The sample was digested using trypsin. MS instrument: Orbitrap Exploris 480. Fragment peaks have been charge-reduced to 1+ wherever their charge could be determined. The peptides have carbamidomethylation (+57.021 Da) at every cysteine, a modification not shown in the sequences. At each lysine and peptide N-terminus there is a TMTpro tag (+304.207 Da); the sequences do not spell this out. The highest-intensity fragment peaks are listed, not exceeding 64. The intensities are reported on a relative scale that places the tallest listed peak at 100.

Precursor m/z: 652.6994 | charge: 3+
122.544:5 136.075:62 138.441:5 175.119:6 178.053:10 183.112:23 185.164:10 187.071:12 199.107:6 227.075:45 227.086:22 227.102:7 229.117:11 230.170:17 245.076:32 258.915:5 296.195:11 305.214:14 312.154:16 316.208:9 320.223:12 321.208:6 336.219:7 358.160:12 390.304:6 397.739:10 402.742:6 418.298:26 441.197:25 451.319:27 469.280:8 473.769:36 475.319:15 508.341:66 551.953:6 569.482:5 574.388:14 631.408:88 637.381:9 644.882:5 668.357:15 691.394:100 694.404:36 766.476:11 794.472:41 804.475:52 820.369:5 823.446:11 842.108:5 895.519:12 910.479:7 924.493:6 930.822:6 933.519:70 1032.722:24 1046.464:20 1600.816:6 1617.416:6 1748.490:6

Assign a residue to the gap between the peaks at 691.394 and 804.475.
The spacing of 113.081 matches leucine or isoleucine (L/I), whose residue mass is 113.084.

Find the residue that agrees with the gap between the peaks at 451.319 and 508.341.
Delta = 57.022; match: glycine (G) (residue mass 57.021).

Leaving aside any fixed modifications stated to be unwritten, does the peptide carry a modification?
No, there is none to report.

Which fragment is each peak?
intact tag 305.214
y1 451.319
b2 475.319
y2 508.341
y3 637.381
b4 691.394
y4 694.404
b5 804.475
y5 823.446
y6 924.493
b6 933.519

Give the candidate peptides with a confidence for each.
GISELEVTEGEGK
Confidence in the match: near certain